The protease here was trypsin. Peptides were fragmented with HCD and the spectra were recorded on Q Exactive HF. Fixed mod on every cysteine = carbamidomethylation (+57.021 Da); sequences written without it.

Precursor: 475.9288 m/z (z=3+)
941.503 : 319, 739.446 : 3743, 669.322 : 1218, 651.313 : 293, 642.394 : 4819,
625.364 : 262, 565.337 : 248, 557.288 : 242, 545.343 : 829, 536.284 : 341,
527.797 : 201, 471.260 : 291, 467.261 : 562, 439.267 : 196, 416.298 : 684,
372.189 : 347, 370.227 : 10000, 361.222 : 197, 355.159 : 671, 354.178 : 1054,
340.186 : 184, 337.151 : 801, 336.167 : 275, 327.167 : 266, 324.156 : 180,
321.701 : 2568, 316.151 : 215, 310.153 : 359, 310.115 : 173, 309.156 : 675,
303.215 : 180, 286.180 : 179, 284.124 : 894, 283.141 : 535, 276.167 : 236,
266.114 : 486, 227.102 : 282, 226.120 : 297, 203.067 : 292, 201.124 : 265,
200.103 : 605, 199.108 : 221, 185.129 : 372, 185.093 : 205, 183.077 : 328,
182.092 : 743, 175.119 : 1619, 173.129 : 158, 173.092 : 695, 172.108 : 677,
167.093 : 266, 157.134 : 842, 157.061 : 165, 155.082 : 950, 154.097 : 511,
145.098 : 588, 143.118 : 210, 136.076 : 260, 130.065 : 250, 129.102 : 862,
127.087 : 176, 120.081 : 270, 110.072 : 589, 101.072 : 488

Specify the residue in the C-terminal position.
R, arginine.

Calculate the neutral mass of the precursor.
A neutral mass of 1424.765 Da follows from (m/z − 1.00728) × 3.

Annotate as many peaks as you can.
101.072 a1; 145.098 internal AT-CO; 155.082 internal AT-H2O; 157.134 internal AI-CO; 172.108 a2; 173.092 internal AT; 173.129 internal IS-CO; 175.119 y1; 182.092 b2-H2O; 183.077 b2-NH3; 185.129 internal AI; 199.108 internal PE-CO; 200.103 b2; 201.124 internal IS; 203.067 internal SD; 227.102 internal PE; 283.141 b3-H2O; 284.124 b3-NH3; 303.215 y2; 316.151 internal ISD; 321.701 y5 2+; 324.156 internal PPE; 340.186 internal PEL; 354.178 b4-H2O; 355.159 b4-NH3; 361.222 y6-H2O 2+; 370.227 y6 2+; 372.189 b4; 416.298 y3; 467.261 b5-H2O; 471.260 y8 2+; 527.797 y9 2+; 545.343 y4; 565.337 internal PPELK; 625.364 y5-NH3; 642.394 y5; 669.322 b7-H2O; 739.446 y6; 941.503 y8

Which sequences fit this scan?
1) QATAISDPPELKR	near certain

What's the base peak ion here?
m/z 370.227 = y6 2+; the last 6 residues (PPELKR), charge 2+.

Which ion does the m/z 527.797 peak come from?
m/z 527.797 is y9 2+: the last 9 residues (ISDPPELKR), charge 2+.